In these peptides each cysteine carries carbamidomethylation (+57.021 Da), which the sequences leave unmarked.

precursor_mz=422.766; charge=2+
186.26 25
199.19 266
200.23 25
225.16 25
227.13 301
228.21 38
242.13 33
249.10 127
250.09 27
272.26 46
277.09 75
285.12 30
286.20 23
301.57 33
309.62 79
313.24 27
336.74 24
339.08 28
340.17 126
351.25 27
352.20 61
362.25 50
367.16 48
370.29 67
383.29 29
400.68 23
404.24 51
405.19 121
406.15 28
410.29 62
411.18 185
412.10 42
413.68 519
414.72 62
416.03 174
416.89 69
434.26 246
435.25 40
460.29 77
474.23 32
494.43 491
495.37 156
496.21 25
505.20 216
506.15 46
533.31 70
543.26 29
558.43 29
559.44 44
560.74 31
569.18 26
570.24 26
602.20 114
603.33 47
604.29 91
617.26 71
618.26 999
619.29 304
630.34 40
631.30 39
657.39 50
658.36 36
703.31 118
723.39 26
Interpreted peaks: y4 (434.26), y5 (505.20), y6 (618.26), b2 (227.13), b3 (340.17), b4 (411.18), a2 (199.19), prec-H2O++ (413.68), b4 iso1 (412.10), y4 iso1 (435.25), y5 iso1 (506.15), y6 iso1 (619.29)
Candidate: IIIAGTTR (90%)
PTMs: none; Chemical formula: C37H69N11O11; Intensity explained: 51%; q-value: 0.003; Measured neutral mass: 843.517 Da

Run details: The origin of the sample is Ceratopteris richardii. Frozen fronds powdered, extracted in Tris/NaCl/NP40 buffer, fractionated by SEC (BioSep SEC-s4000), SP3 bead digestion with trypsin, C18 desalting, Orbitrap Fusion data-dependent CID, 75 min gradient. The sample: run type: fraction series; material: frond extract; extract: native extract, size exclusion chromatography. The protease used was trypsin. Data were collected on Orbitrap Fusion. Expect fragment mass errors of up to 0.5 m/z.